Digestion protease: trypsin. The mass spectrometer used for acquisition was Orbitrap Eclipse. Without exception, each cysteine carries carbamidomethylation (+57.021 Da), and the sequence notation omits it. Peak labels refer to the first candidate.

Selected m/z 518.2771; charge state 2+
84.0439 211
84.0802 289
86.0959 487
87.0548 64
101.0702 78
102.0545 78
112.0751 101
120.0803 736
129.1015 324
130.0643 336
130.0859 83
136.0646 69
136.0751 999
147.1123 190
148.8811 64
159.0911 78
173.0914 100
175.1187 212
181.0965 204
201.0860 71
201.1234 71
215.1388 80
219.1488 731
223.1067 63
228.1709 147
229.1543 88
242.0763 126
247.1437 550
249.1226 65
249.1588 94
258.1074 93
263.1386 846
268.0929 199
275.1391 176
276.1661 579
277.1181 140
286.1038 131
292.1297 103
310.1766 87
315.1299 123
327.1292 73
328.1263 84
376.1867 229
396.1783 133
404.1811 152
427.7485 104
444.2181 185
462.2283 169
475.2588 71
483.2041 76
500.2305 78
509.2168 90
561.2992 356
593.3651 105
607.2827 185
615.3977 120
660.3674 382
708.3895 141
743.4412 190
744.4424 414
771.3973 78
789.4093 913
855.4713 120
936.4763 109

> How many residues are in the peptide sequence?
Residues: 9.

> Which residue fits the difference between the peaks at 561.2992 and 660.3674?
Here the gap is 99.0682, a match for valine (V) with its residue mass of 99.0684.

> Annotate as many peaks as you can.
175.12 (y(1)) | 276.17 (y(2)) | 462.23 (y(4)) | 561.30 (y(5)) | 660.37 (y(6)) | 789.41 (y(7)) | 936.48 (y(8)) | 247.14 (b(2)) | 376.19 (b(3)) | 475.26 (b(4)) | 444.22 (y(4)-18) | 223.11 (y(4)-17^2) | 771.40 (y(7)-18) | 219.15 (a(2)) | 84.04 (imm E-18) | 102.05 (imm E) | 120.08 (imm F)

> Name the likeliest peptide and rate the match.
VFEVVADTR, 0.99

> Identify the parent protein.
K(+) efflux antiporter 3 (KIW84_072687, A0A9D4VLY1, Pisum sativum), residues 322 to 330.

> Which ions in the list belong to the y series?
y1, y2, y4, y5, y6, y7 and y8.

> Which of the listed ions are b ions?
b2, b3 and b4.

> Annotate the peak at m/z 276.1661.
You are looking at y(2) at m/z 276.1661, which corresponds to the last 2 residues (TR), charge 1+.